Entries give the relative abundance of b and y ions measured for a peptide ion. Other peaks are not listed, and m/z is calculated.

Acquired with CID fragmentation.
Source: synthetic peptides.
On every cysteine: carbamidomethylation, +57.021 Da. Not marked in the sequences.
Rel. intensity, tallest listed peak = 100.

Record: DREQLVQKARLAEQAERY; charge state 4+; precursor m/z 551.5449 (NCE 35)
869.448  8.0 "b7"; 833.455  2.0 "b14^2+"; 795.363  2.0 "y6"; 781.426  15.0 "y13^2+"; 769.426  5.0 "b13^2+"; 741.389  16.0 "b6"; 731.892  100.0 "y12^2+"; 704.905  2.0 "b12^2+"; 696.715  2.0 "y17^3+"; 674.699  6.0 "b17^3+"
669.386  15.0 "b11^2+"; 667.862  58.0 "y11^2+"; 666.321  8.0 "y5"; 644.681  4.0 "y16^3+"; 642.321  44.0 "b5"; 622.666  2.0 "b16^3+"; 603.815  37.0 "y10^2+"; 601.667  2.0 "y15^3+"; 568.296  3.0 "y9^2+"; 538.262  13.0 "y4"
534.793  5.0 "b9^2+"; 529.237  20.0 "b4"; 521.286  8.0 "y13^3+"; 513.286  9.0 "b13^3+"; 499.275  2.0 "b8^2+"; 490.246  1.0 "y8^2+"; 488.264  2.0 "y12^3+"; 470.272  2.0 "b12^3+"; 467.225  5.0 "y3"; 446.593  3.0 "b11^3+"
445.577  2.0 "y11^3+"; 408.898  1.0 "b10^3+"; 401.178  2.0 "b3"; 371.198  4.0 "b6^2+"; 356.865  3.0 "b9^3+"; 338.182  4.0 "y2"; 321.664  4.0 "b5^2+"; 182.081  1.0 "y1"

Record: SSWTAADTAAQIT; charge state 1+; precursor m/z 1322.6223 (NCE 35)
1203.564  100.0 "b12"; 1148.558  2.0 "y11"; 1090.480  26.0 "b11"; 962.421  16.0 "b10"; 891.384  12.0 "b9"; 820.347  5.0 "b8"; 719.299  2.0 "b7"; 604.330  2.0 "y6"

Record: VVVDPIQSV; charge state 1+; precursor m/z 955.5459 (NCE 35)
856.477  6.0 "y8"; 838.467  89.0 "b8"; 757.409  23.0 "y7"; 751.435  100.0 "b7"; 658.341  52.0 "y6"; 623.376  56.0 "b6"; 543.314  94.0 "y5"; 510.292  11.0 "b5"; 446.261  3.0 "y4"; 413.239  6.0 "b4"
333.177  7.0 "y3"; 298.213  3.0 "b3"

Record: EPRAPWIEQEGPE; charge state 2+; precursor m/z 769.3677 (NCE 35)
1390.675  15.3 "b12"; 1293.622  23.7 "b11"; 1236.601  23.7 "b10"; 1155.532  11.9 "y10"; 1107.558  16.9 "b9"; 1084.495  52.5 "y9"; 987.442  3.4 "y8"; 979.500  25.4 "b8"; 850.457  42.4 "b7"; 801.362  54.2 "y7"
737.373  39.0 "b6"; 704.846  13.6 "y12^2+"; 695.841  42.4 "b12^2+"; 688.278  100.0 "y6"; 656.320  6.8 "y11^2+"; 647.315  10.2 "b11^2+"; 618.804  5.1 "b10^2+"; 559.236  50.8 "y5"; 554.283  3.4 "b9^2+"; 551.294  3.4 "b5"
454.241  11.9 "b4"; 431.177  30.5 "y4"; 425.732  5.1 "b7^2+"; 383.204  5.1 "b3"; 302.135  44.1 "y3"; 245.113  40.7 "y2"; 227.103  5.1 "b2"

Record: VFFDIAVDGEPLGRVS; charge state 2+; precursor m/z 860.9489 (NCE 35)
1516.779  5.0 "b14"; 1474.754  3.0 "y14"; 1360.678  5.0 "b13"; 1327.685  4.0 "y13"; 1303.657  14.0 "b12"; 1212.658  5.0 "y12"; 1190.573  1.0 "b11"; 1099.574  35.0 "y11"; 1093.520  61.0 "b10"; 1028.537  27.0 "y10"
964.477  6.0 "b9"; 929.469  52.0 "y9"; 907.456  21.0 "b8"; 814.442  39.0 "y8"; 811.415  2.0 "y15^2+"; 808.428  76.0 "b15^2+"; 792.429  28.0 "b7"; 758.893  70.0 "b14^2+"; 757.420  16.0 "y7"; 737.880  5.0 "y14^2+"
693.361  25.0 "b6"; 628.378  100.0 "y6"; 622.324  13.0 "b5"; 606.833  1.0 "y12^2+"; 531.325  2.0 "y5"; 509.239  7.0 "b4"; 418.241  14.0 "y4"; 361.219  3.0 "y3"

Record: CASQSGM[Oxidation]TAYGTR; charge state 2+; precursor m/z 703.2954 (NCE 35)
1231.472  7.0 "b12"; 1174.516  55.0 "y11"; 1130.424  4.0 "b11"; 1087.484  27.0 "y10"; 1073.403  31.0 "b10"; 959.425  100.0 "y9"; 910.339  21.0 "b9"; 872.393  75.0 "y8"; 839.302  6.0 "b8"; 815.372  13.0 "y7"
738.255  6.0 "b7"; 668.336  35.0 "y6"; 623.280  2.0 "y12^2+"; 591.219  3.0 "b6"; 587.761  36.0 "y11^2+"; 567.289  25.0 "y5"; 544.245  4.0 "y10^2+"; 534.198  15.0 "b5"; 496.251  71.0 "y4"; 480.216  1.0 "y9^2+"
447.166  14.0 "b4"; 334.672  6.0 "y6^2+"; 333.188  48.0 "y3"; 319.107  17.0 "b3"; 276.167  5.0 "y2"; 232.075  19.0 "b2"

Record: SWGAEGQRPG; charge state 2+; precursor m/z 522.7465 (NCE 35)
872.401  18.1 "b8"; 771.374  77.6 "y8"; 716.300  5.3 "b7"; 714.353  7.4 "y7"; 643.316  24.5 "y6"; 588.241  3.2 "b6"; 531.220  3.2 "b5"; 514.273  100.0 "y5"; 485.230  93.6 "b9^2+"; 479.230  5.3 "y9^2+"
457.252  12.8 "y4"; 436.704  5.3 "b8^2+"; 402.177  9.6 "b4"; 386.191  4.3 "y8^2+"; 331.140  9.6 "b3"; 329.193  16.0 "y3"; 274.119  26.6 "b2"; 173.092  10.6 "y2"

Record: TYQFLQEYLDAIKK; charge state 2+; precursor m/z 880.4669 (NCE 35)
1495.816  13.0 "y12"; 1485.726  16.0 "b12"; 1372.642  15.0 "b11"; 1367.757  73.0 "y11"; 1301.605  18.0 "b10"; 1220.688  75.0 "y10"; 1186.578  14.0 "b9"; 1107.604  100.0 "y9"; 1073.494  17.0 "b8"; 979.546  76.0 "y8"
910.430  18.0 "b7"; 850.503  64.0 "y7"; 829.943  21.0 "y13^2+"; 807.414  3.0 "b13^2+"; 781.388  11.0 "b6"; 748.411  73.0 "y12^2+"; 687.440  30.0 "y6"; 684.382  14.0 "y11^2+"; 653.329  21.0 "b5"; 610.848  3.0 "y10^2+"
574.356  34.0 "y5"; 554.306  3.0 "y9^2+"; 540.245  25.0 "b4"; 490.277  3.0 "y8^2+"; 459.329  43.0 "y4"; 393.177  20.0 "b3"; 388.292  7.0 "y3"; 275.208  10.0 "y2"; 265.118  4.0 "b2"

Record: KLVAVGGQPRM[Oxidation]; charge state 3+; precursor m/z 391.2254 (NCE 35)
753.462  6.0 "b8"; 661.309  5.0 "y6"; 625.403  7.0 "b7"; 604.287  2.0 "y5"; 568.382  8.0 "b6"; 547.266  4.0 "y4"; 511.360  37.0 "b5"; 503.811  5.0 "b10^2+"; 465.745  2.0 "y9^2+"; 419.207  100.0 "y3"
416.211  5.0 "y8^2+"; 412.292  12.0 "b4"; 380.692  3.0 "y7^2+"; 377.235  75.0 "b8^2+"; 341.255  10.0 "b3"; 331.158  23.0 "y6^2+"; 322.154  12.0 "y2"; 313.205  8.0 "b7^2+"; 302.647  4.0 "y5^2+"; 284.694  6.0 "b6^2+"
274.136  4.0 "y4^2+"; 256.184  2.0 "b5^2+"; 242.186  2.0 "b2"; 210.107  16.0 "y3^2+"; 166.053  1.0 "y1"